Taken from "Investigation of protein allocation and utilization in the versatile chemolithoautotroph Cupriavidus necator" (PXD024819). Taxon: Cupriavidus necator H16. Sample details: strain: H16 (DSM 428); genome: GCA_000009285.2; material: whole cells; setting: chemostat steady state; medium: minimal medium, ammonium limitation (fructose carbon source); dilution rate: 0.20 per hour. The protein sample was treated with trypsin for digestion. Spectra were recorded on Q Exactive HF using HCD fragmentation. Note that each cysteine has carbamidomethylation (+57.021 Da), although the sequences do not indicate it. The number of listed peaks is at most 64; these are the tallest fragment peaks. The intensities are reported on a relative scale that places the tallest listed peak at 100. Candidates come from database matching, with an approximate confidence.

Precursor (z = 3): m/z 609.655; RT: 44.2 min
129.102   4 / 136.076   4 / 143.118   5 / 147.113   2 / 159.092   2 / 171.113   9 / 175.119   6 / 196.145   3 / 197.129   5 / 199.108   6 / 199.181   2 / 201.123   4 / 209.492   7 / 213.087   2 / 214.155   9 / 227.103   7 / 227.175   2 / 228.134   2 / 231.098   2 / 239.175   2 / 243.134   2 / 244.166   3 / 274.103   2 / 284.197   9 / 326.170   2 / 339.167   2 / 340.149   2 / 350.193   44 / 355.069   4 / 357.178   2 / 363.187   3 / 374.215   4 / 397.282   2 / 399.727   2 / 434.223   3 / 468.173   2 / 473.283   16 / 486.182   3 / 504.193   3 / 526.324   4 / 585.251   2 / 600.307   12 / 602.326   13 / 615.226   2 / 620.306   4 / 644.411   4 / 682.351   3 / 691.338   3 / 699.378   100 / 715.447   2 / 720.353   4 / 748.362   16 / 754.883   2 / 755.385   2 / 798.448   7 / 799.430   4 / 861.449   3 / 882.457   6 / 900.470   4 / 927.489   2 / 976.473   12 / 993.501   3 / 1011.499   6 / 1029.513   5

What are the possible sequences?
VALLETGDTEVPEVQAR, 99%

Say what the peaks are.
[(699.378, "y6"), (350.193, "y6^2"), (473.283, "y4"), (602.326, "y5"), (284.197, "b3"), (171.113, "b2"), (798.448, "y7"), (227.103, "int PE"), (882.457, "b9-18"), (175.119, "y1"), (1011.499, "b10-18"), (199.108, "int PE-28"), (197.129, "int VP"), (143.118, "a2"), (1029.513, "b10"), (374.215, "y3"), (900.470, "b9"), (526.324, "b5"), (682.351, "y6-17"), (397.282, "b4"), (231.098, "int ET"), (927.489, "y8"), (213.087, "int ET-18"), (199.181, "int LL-28"), (339.167, "int EVQ-18"), (326.170, "int EVP"), (399.727, "y7^2"), (357.178, "int EVQ"), (274.103, "int TGD"), (228.134, "int VQ"), (227.175, "int LL"), (243.134, "int LE")]

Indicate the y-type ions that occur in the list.
y1, y3, y4, y5, y6, y7 and y8.

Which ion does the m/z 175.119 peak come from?
m/z 175.119 is identified as y1, representing the last residue (R), charge 1+.